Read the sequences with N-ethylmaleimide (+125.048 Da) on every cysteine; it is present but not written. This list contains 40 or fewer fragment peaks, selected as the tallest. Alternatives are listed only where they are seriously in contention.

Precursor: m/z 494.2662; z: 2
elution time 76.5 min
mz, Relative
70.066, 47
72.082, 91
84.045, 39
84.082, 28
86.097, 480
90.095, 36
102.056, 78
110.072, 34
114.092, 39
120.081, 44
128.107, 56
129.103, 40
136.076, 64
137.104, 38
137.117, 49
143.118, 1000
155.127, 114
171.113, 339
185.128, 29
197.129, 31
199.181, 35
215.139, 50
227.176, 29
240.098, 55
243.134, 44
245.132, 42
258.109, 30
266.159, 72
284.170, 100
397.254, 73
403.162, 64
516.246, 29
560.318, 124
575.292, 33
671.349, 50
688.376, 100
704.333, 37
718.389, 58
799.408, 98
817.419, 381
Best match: GLEQYLEK(+8) [99%]
Mass error: +1.5 ppm | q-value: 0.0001 | Taxon: Drosophila melanogaster
Annotation: E-H2O immonium at 84.045; L/I immonium at 86.097; E immonium at 102.056; Y immonium at 136.076; y1-H2O at 137.117; a2 at 143.118; y1 at 155.127; b2 at 171.113; internal LE-CO at 215.139; internal EQ-H2O at 240.098; internal LE at 243.134; internal EQ at 258.109; y2-H2O at 266.159; y2 at 284.170; y3 at 397.254; y4 at 560.318; y5-NH3 at 671.349; y5 at 688.376; y6-H2O at 799.408; y6 at 817.419

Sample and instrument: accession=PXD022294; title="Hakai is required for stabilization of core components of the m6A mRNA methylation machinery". The origin of the sample is Drosophila melanogaster. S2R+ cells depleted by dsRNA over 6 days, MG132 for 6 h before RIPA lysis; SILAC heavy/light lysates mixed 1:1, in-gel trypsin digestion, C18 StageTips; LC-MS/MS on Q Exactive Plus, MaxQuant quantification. Conditions of this sample: strain: S2R+; material: cells; silac mix: Hakai knockdown (heavy) vs lacZ control knockdown (light), forward. Digestion enzyme: trypsin. Instrument: Q Exactive Plus, HCD.